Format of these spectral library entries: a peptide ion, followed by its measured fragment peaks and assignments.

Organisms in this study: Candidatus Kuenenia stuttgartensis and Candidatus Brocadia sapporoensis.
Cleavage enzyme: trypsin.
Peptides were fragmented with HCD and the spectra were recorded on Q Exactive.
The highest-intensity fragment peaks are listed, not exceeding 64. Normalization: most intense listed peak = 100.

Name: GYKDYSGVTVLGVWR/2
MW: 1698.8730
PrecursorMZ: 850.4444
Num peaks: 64
120.0815 15
129.1029 100
130.0867 4
136.0763 20 imm. Y
143.0821 10
147.1135 8
155.0824 3
157.0977 5
158.0930 4 y1-NH3
159.0924 5 imm. W
169.1344 6
175.1198 25 y1
183.1137 5
183.1501 10
185.0925 6
186.1247 5
191.0856 18
193.0981 15 a2
197.1293 6
199.1089 4
201.1240 8
204.1352 18
211.1454 4
219.0810 20
226.1198 9 int. SGV-H2O
229.1193 8
232.1419 4
244.1299 8 int. SGV
254.1521 3
272.1738 9
280.1660 4
292.1678 3
298.1770 7
303.2054 4
331.1762 4 b3-H2O
344.1734 4 y2-NH3
348.1236 25
361.1995 5 y2
400.2573 52
407.1970 4 int. YKD
446.2053 8 b4-H2O
447.1935 6 b4-NH3
464.2158 17 b4
517.2894 12 y4
586.3618 4
587.3693 6
599.2875 4 a5
627.2788 5 b5
630.3765 10 y5
729.4451 6 y6
740.4051 7 y13++
830.4925 18 y7
929.5638 5 y8
933.4299 6
986.5833 22 y9
1004.4637 6
1073.6146 34 y10
1075.4813 6
1076.5173 4
1140.5939 4
1236.6812 22 y11
1238.5574 5
1351.7064 27 y12
1401.6587 5
Posterior probability: 99%

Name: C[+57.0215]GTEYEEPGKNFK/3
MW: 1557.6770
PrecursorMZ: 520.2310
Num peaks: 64
120.0807 14 imm. F
127.0501 13
129.1021 65 y1-H2O
130.0497 10
130.0861 22 y1-NH3
133.0428 35 a1
136.0754 80 imm. Y
141.0655 12 int. GT-H2O
145.0427 10
147.1124 24 y1
159.0760 10 int. GT
173.0375 12
186.1231 23 int. GK
190.0639 13 a2
203.1020 15 int. TE-CO
213.0863 8 int. TE-H2O
218.0588 22 b2
231.0968 22 int. TE
234.1230 9
241.0810 15 int. EE-H2O
247.1069 16
256.0740 8
259.0916 9 int. EE
265.1174 37 int. EY-CO
270.1075 15
275.1016 10 int. EY-H2O
283.1755 28 int. PGK
284.0690 8
293.1122 32 int. EY
294.1803 13 y2
299.0607 14
300.0603 10
301.0956 26 b3-H2O
302.0795 13
319.1061 26 b3
345.6994 18 y6++
379.2077 8
385.1165 7
397.2182 23 int. PGKN
401.2151 10 y7-H2O++
403.1268 8
404.1441 7 int. EYE-H2O
408.2231 32 y3
412.1275 7
413.1115 10
422.1544 7 int. EYE
430.1379 18 b4-H2O
431.1219 9
448.1486 18 b4
513.3128 8
516.2916 8
536.3179 8 y4
544.2864 20 int. PGKNF
562.2974 8
593.2012 16 b5-H2O
593.3391 35 y5
611.2111 9 b5
672.3813 12
673.3657 7 y6-NH3
690.3915 100 y6
722.2429 7 b6-H2O
801.4235 10 y7-H2O
819.4339 8 y7
948.4758 7 y8
Posterior probability: 99%

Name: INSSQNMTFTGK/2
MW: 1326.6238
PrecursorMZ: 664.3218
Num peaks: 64
101.0719 24 imm. Q
102.0559 13
104.0537 18 imm. M
110.0721 36
111.0448 47
120.0815 29 imm. F
129.0668 7
129.1029 100 y1-H2O
130.0869 18 y1-NH3
134.9939 7
136.0762 42
141.1025 10
143.1183 11
145.0322 18
145.0977 36
147.1134 26 y1
157.0617 7
158.0930 18
173.0567 23
173.0927 38
173.1291 12
175.1197 16
183.1138 25
185.1654 26
186.0882 36
186.1247 9 y2-H2O
187.1446 10
189.1353 10
199.1814 17
200.1398 19 a2
201.1249 13
202.0835 11
204.1351 41 y2
211.1081 13 b2-NH3
213.1607 10
215.1401 15
226.1188 10
227.1764 9
228.1354 29 b2
244.1300 41
254.1505 14
265.0573 18
272.1252 78
299.1721 34
305.1840 20 y3
313.1523 10
315.1678 16 b3
333.1781 21
452.2544 16 y4
462.2220 22
553.2997 16 y5
561.2930 25
575.2667 8
600.3735 24
659.3355 7
662.3387 82
731.3646 11
733.3282 9
775.4227 89
798.3870 10 y7
802.3979 17
915.4825 21
1028.5654 18
1100.5143 10 y10
Posterior probability: 99%

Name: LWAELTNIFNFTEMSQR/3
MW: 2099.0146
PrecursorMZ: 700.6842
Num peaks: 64
147.1129 28
155.0813 23
157.1341 38
158.0933 16 y1-NH3
159.0919 49 imm. W
166.0871 38
169.1338 16
173.1288 21
175.1199 66 y1
183.1137 16
185.0931 16
185.1288 26
185.1655 17
186.0879 16
187.0715 18
187.0873 17
197.1291 22 int. LT-H2O
200.1400 29 int. NI-CO
201.0876 19 int. AE
201.1239 34
212.1040 18
215.1399 24 int. LT
216.0997 31 int. TN
228.1351 25 int. NI
233.1656 18
242.1510 16
244.1659 16
249.1236 15 int. FT
254.1517 20
258.1096 20
258.1457 14
262.1198 25 int. FN
267.1357 27
272.1781 46 a2
275.1723 20
300.1739 46 b2
329.1850 24 int. LTN
330.1455 39
371.2083 16 b3
373.1841 18 y3-NH3
387.1693 19 int. WAE
390.2099 41 y3
401.1825 19
406.2108 14
472.2620 14
477.2518 14
500.2526 25 b4
516.2095 33
521.2531 68 y4
650.2962 62 y5
689.4066 26
696.3836 15 b6-H2O
751.3394 100 y6
788.4789 31
810.4161 18 b7-H2O
828.4382 25 b7
887.5416 19
898.4078 50 y7
941.5161 15 b8
995.4310 19 y8-NH3
1004.5786 21
1012.4537 83 y8
1142.4934 20 y9-NH3
1159.5304 49 y9
Posterior probability: 99%